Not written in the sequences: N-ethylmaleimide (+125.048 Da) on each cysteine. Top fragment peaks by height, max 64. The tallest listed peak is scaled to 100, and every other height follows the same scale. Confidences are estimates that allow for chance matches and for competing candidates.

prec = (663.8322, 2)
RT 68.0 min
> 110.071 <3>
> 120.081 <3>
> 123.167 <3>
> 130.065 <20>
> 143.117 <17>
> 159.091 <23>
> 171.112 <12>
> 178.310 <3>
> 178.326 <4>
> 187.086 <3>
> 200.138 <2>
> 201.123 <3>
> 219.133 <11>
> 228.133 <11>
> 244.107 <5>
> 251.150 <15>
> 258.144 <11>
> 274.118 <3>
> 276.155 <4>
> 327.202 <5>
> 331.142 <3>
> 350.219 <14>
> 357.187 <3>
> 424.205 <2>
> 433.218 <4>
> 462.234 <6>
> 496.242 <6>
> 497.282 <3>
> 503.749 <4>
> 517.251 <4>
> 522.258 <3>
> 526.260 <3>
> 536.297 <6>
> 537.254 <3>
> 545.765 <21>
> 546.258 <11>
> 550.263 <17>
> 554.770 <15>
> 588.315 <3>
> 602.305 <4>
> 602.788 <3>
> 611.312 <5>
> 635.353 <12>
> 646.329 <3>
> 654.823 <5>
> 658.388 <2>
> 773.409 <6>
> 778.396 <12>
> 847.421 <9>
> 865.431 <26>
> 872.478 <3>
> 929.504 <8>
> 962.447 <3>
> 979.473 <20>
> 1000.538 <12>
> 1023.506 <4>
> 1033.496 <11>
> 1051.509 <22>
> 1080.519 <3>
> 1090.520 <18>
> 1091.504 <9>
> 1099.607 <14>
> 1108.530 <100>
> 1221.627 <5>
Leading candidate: LHVWQNSWGLS
Estimated confidence: 99%
Modifications: none; Formula: C62H87N17O16; Share of listed intensity explained: 68%; Cleavages seen: 8 of 10; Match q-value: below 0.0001; Cleavage: one end was not made by the enzyme; Order not shown by the fragments: L1-H2, Q5-N6
Explained peaks: 110.071 imm H | 143.117 GL-CO internal | 159.091 imm W | 171.112 GL internal | 201.123 y2-H2O | 219.133 y2 | 244.107 WG internal | 251.150 b2 | 258.144 y3-H2O | 274.118 SW internal | 276.155 y3 | 331.142 SWG internal | 350.219 b3 | 433.218 b7++ | 462.234 y4 | 517.251 b8-H2O++ | 526.260 b8++ | 536.297 b4 | 545.765 b9-H2O++ | 546.258 b9-NH3++ | 554.770 b9++ | 602.305 b10-H2O++ | 611.312 b10++ | 654.823 prec-H2O++ | 778.396 b6 | 847.421 b7-H2O | 865.431 b7 | 1033.496 b8-H2O | 1051.509 b8 | 1090.520 b9-H2O | 1091.504 b9-NH3 | 1108.530 b9

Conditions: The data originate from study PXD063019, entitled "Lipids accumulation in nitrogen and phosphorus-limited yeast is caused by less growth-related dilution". Species in the dataset: Yarrowia lipolytica and Rhodotorula toruloides. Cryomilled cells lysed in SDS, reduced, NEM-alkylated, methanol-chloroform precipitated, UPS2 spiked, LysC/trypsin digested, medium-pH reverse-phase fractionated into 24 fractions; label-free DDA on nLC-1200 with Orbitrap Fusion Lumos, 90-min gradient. Sample details: strain: IFO0880; material: cells; method: label-free data-dependent acquisition, Orbitrap Fusion Lumos. Enzymatic digestion was performed using trypsin. Fragmentation mode: HCD.